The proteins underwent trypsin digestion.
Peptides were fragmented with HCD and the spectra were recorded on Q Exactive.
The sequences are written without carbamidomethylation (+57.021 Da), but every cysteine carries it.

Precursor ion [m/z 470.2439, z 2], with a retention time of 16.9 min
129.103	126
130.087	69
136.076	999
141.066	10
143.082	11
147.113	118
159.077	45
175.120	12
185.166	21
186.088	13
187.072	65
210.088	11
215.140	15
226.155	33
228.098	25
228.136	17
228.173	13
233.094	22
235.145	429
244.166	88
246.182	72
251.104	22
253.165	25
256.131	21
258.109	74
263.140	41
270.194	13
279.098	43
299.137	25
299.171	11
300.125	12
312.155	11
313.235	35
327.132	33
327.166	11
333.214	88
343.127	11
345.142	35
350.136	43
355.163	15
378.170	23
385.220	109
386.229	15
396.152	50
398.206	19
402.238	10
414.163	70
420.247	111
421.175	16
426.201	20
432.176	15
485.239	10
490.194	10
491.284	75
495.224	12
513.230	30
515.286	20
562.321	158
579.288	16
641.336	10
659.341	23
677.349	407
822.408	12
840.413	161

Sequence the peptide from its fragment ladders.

Charge 2+ and m/z 470.2439 put the neutral mass of the precursor at 938.473 Da.

y ions: C-terminus first, starting mass water plus a proton (19.018):
y1 147.113: +128.095 = K
y2 246.182: +99.069 = V
y3 333.214: +87.032 = S
y4 420.247: +87.033 = S
y5 491.284: +71.037 = A
y6 562.321: +71.037 = A
y7 677.349: +115.028 = D
y8 840.413: +163.064 = Y
Remaining mass between the last y ion and MH+: 99.07 = V

b series | from N-terminus | start H+ (1.007):
b2 263.140: +262.133 = a gap that may be V + Y (this step gives no order)
b3 378.170: +115.030 = D

So the match is VYDAASSVK, and its mass works out to 938.471 Da.

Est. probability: 99%
Peaks accounted for: {"imm Y": 136.08, "a2": 235.15, "y7": 677.35, "y8": 840.41, "y6": 562.32, "y1-H2O": 129.10, "y1": 147.11, "y4": 420.25, "y3": 333.21, "y5": 491.28, "internal-DAA": 258.11, "y2": 246.18, "y1-NH3": 130.09, "internal-DA": 187.07, "internal-AS": 159.08, "internal-YDA": 350.14, "internal-YD": 279.10, "b2": 263.14, "internal-DAAS": 345.14, "y7-H2O": 659.34, "b3": 378.17, "internal-YD-CO": 251.10, "internal-YDAA": 421.18, "y2-H2O": 228.17, "y8-H2O": 822.41, "internal-AA": 143.08, "internal-AS-H2O": 141.07, "y4-H2O": 402.24}